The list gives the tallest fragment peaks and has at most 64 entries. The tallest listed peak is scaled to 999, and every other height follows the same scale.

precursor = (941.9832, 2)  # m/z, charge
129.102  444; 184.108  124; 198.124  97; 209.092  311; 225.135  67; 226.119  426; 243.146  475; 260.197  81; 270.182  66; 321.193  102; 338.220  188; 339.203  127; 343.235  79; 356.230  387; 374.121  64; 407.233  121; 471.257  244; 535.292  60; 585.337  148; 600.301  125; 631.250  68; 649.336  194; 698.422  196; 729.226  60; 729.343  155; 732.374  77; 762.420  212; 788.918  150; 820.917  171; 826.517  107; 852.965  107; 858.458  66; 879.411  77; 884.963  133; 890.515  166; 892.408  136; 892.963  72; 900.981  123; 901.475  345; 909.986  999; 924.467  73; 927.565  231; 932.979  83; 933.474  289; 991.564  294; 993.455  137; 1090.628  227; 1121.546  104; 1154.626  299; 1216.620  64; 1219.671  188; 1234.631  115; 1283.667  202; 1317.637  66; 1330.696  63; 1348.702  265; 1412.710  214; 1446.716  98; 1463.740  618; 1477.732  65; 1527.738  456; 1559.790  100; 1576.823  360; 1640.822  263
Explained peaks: 260.197 = y2, 407.233 = y3, 535.292 = y4, 649.336 = y5, 762.420 = y6, 890.515 = y7, 991.564 = y8, 1154.626 = y9, 1283.667 = y10, 1412.710 = y11, 1527.738 = y12, 1640.822 = y13, 820.917 = y13^2, 884.963 = y14^2, 243.146 = b2, 356.230 = b3, 471.257 = b4, 600.301 = b5, 729.343 = b6, 892.408 = b7, 993.455 = b8, 1121.546 = b9, 1234.631 = b10, 129.102 = y1-H2O, 343.235 = y3-CH4SO, 585.337 = y5-CH4SO, 698.422 = y6-CH4SO, 826.517 = y7-CH4SO, 927.565 = y8-CH4SO, 1090.628 = y9-CH4SO, 1219.671 = y10-CH4SO, 1348.702 = y11-CH4SO, 1463.740 = y12-CH4SO, 1576.823 = y13-CH4SO, 788.918 = y13-CH4SO^2, 852.965 = y14-CH4SO^2, 225.135 = b2-H2O, 226.119 = b2-NH3, 338.220 = b3-H2O, 339.203 = b3-NH3, 1216.620 = b10-H2O, 1559.790 = b13-CH4SO, 909.986 = p-CH4SO^2, 932.979 = p-H2O^2, 933.474 = p-NH3^2, 374.121 = int DEE
Assignment: NKLDEEYTKLNQM(+15.99)LK
Confidence in the match: very strong, 99%
PTMs: oxidation on M13
Elemental formula: C81H135N21O28S
Monoisotopic mass: 1881.9506 Da
Mass error: +0.7 ppm
Order taken from the database: L14-K15

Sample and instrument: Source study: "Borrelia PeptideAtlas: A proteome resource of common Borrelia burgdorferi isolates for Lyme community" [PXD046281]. Taxonomy: Borreliella burgdorferi. Recorded for this sample: run type: fraction series; strain: B31-5A4; extract: total proteome, high pH reversed-phase fractionation; fraction: fraction 3.